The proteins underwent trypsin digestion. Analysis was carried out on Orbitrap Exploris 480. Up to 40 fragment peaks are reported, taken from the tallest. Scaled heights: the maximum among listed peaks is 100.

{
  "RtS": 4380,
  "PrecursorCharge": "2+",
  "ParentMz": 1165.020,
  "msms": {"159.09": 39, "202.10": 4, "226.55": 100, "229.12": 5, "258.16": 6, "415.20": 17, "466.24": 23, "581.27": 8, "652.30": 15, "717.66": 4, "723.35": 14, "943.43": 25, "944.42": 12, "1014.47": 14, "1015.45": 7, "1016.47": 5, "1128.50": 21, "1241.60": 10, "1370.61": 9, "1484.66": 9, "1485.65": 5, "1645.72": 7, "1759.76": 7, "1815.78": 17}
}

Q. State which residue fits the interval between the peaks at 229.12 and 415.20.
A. Spacing 186.08 -> tryptophan (W), residue mass 186.08.

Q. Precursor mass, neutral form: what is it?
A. 2328.025 Da, which is the difference m/z − 1.00728 multiplied by 2.

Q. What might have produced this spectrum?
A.
1) IDWVGNC[Carbamidomethyl]NELNAGYAADGYAR 99%

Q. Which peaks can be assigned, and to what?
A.
- imm W, 159.09
- b2, 229.12
- b3, 415.20
- y4, 466.24
- y5, 581.27
- y6, 652.30
- y7, 723.35
- y9, 943.43
- y10, 1014.47
- y11, 1128.50
- y12, 1241.60
- y13, 1370.61
- y14, 1484.66
- y17, 1815.78

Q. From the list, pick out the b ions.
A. b2 and b3.

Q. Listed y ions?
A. y4, y5, y6, y7, y9, y10, y11, y12, y13, y14 and y17.